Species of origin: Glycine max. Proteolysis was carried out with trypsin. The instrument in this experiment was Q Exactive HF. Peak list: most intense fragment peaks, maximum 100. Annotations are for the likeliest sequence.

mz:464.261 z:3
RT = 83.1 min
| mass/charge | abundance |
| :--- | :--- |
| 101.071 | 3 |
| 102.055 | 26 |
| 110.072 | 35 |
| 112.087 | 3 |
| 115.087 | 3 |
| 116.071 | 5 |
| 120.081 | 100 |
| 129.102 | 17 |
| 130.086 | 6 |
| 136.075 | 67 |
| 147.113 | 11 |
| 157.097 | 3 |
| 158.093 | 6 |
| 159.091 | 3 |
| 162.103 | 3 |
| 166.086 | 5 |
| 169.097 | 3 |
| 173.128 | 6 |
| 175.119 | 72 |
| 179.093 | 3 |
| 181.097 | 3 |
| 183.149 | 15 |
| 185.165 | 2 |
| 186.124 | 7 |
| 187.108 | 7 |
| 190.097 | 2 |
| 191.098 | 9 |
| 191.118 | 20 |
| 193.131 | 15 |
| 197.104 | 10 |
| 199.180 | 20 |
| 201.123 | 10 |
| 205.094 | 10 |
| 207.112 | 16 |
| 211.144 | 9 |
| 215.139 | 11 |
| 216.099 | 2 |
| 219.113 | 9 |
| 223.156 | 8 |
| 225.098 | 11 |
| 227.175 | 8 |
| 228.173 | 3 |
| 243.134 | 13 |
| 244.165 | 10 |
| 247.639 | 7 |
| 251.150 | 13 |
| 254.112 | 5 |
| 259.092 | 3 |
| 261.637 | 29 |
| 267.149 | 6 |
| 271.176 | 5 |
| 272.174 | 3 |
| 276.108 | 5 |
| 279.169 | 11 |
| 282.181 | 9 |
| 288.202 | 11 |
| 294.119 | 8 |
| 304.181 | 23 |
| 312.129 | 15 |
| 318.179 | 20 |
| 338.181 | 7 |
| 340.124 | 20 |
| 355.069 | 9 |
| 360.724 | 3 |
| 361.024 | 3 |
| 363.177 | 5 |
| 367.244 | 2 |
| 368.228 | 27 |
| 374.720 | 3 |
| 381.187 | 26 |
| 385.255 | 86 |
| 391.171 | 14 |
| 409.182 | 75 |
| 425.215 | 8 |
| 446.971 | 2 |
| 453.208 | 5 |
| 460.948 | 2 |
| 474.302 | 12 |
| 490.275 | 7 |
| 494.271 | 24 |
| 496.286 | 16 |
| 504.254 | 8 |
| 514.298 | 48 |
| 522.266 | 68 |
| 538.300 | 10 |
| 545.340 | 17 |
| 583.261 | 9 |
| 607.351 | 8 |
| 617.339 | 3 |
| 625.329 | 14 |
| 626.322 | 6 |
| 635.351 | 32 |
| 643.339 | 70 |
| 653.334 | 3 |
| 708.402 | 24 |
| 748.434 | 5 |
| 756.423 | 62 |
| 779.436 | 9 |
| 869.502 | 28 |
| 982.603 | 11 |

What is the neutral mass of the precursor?
1389.761 Da. Working: subtract the proton mass 1.00728 from the m/z, then multiply by 3.

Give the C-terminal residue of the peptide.
Arginine, written R.

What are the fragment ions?
  175.119 y1 +R
  288.202 y2 +I
  385.255 y3 +P
  193.131 y3++
  514.298 y4 +E
  643.339 y5 +E
  756.423 y6 +L
  869.502 y7 +L
  225.098 b2 +HS
  312.129 b3 +S
  409.182 b4 +P
  205.094 b4++
  522.266 b5 +L
  261.637 b5++
  635.351 b6 +L
  318.179 b6++
  748.434 b7 +L
  374.720 b7++
  158.093 y1-NH3
  271.176 y2-NH3
  367.244 y3-H2O
  368.228 y3-NH3
  496.286 y4-H2O
  625.329 y5-H2O
  294.119 b3-H2O
  391.171 b4-H2O
  504.254 b5-H2O
  617.339 b6-H2O
  197.104 a2
  381.187 a4
  494.271 a5
  607.351 a6
  183.149 internal-PL-CO
  199.180 internal-LL-CO
  211.144 internal-PL
  215.139 internal-LE-CO
  227.175 internal-LL
  243.134 internal-LE
  259.092 internal-EE
  102.055 imm(E)
  110.072 imm(H)
  112.087 imm(R-NH3)

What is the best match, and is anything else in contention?
HSSPLLLEEPIR (0.95)

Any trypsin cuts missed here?
None present.

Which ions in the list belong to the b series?
b2, b3, b4, b5, b6 and b7.

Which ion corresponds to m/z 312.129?
The ion observed at m/z 312.129 is b3. It represents the first 3 residues (HSS), charge 1+.